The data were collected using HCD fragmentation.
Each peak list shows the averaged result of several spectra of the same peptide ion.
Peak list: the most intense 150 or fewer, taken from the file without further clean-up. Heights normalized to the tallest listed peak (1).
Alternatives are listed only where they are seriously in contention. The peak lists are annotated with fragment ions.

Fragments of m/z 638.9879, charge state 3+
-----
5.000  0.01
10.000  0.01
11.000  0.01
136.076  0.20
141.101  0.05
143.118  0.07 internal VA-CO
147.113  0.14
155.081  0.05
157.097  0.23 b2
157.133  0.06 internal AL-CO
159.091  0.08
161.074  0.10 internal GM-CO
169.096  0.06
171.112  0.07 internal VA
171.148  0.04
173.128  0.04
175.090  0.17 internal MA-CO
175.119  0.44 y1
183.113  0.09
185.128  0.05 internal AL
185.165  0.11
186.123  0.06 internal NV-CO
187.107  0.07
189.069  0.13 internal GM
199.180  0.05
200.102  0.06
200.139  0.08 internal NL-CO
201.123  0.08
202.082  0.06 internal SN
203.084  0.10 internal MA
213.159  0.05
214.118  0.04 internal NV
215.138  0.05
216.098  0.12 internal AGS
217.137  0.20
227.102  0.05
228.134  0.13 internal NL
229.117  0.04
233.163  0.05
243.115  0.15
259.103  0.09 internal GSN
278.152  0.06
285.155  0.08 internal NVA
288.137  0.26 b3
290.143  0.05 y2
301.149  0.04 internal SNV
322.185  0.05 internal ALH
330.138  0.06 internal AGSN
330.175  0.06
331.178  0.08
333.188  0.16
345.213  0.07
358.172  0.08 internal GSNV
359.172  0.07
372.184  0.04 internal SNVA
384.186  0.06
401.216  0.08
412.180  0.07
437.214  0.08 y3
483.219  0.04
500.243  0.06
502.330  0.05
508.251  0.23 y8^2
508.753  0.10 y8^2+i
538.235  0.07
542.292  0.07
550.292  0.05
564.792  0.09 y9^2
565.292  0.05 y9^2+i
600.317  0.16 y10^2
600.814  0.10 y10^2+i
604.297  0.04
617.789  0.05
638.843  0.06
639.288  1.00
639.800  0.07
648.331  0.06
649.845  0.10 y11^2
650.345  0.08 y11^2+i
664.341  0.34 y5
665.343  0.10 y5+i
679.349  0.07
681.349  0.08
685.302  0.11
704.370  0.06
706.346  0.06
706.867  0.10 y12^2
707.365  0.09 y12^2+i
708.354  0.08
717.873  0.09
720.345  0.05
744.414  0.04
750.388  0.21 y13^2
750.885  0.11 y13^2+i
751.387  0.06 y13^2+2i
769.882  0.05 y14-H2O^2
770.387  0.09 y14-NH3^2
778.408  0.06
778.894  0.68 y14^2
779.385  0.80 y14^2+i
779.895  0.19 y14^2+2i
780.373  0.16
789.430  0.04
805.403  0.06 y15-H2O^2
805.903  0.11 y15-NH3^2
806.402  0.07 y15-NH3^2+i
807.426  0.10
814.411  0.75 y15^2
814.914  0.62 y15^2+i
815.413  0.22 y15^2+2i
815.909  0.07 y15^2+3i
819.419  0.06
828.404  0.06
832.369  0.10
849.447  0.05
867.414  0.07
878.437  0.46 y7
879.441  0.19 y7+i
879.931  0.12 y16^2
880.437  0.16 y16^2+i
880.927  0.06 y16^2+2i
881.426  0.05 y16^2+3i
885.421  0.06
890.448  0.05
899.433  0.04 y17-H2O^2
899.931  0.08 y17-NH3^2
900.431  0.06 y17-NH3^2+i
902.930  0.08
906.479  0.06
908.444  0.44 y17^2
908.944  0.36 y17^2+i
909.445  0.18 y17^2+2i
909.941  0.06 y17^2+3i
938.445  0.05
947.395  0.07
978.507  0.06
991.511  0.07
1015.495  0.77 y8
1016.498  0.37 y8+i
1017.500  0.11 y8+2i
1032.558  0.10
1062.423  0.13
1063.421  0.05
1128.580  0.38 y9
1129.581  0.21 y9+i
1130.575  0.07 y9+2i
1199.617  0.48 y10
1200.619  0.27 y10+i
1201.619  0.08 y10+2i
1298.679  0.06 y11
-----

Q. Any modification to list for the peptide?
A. Yes: deamidation on N13.

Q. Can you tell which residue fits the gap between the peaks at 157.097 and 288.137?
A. The gap is 131.040, which matches methionine (M), residue mass 131.040.

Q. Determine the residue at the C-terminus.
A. Arginine [R].

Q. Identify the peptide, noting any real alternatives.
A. VGMAGSNVALHVN(deam)NLFDR - very high, 98%

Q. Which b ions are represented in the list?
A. b2 and b3.